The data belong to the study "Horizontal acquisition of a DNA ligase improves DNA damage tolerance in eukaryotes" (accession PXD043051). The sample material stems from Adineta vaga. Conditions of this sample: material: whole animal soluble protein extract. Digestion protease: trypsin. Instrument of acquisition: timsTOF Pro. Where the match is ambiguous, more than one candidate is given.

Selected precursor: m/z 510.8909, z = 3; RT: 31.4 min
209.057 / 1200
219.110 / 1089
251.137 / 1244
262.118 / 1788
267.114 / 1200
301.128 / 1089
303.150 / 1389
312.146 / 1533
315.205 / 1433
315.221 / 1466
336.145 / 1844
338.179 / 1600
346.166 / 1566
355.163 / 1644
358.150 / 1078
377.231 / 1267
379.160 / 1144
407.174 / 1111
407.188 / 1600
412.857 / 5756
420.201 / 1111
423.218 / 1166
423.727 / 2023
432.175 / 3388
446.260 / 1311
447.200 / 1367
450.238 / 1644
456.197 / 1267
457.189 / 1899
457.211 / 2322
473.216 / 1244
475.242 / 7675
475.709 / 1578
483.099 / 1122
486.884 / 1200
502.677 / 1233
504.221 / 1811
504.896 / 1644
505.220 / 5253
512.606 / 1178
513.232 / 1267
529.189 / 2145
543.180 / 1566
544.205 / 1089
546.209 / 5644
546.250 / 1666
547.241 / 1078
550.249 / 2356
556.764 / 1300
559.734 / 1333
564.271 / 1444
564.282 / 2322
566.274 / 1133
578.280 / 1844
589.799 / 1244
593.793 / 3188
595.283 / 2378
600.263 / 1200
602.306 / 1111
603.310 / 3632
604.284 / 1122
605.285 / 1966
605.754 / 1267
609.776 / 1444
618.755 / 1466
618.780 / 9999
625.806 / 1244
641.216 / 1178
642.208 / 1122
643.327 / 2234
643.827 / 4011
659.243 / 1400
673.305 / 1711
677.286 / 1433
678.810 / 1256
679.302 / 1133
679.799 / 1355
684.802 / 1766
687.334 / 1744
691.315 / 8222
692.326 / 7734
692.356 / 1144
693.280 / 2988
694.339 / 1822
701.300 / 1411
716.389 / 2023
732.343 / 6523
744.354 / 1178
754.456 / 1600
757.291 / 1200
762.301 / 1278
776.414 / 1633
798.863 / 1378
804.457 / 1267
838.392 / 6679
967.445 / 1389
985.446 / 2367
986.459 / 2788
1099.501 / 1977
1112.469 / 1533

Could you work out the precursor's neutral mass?
It is 1529.651 Da, since (m/z − 1.00728) × 3 gives that value.

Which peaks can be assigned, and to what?
338.179: y2, 475.242: y3, 604.284: y4, 691.315: y5, 346.166: y5++, 838.392: y6, 985.446: y7, 1099.501: y8, 550.249: y8++, 618.780: y9++, 412.857: y9+++, 432.175: b3, 546.209: b4, 693.280: b5, 673.305: y5-H2O, 967.445: y7-H2O, 609.776: y9-H2O++, 529.189: b4-NH3, 267.114: a2, 504.896: parent-H2O+++, 505.220: parent-NH3+++, 546.250: HNFF internal

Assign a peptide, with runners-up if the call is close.
  YMHNFFSEHYR | very strong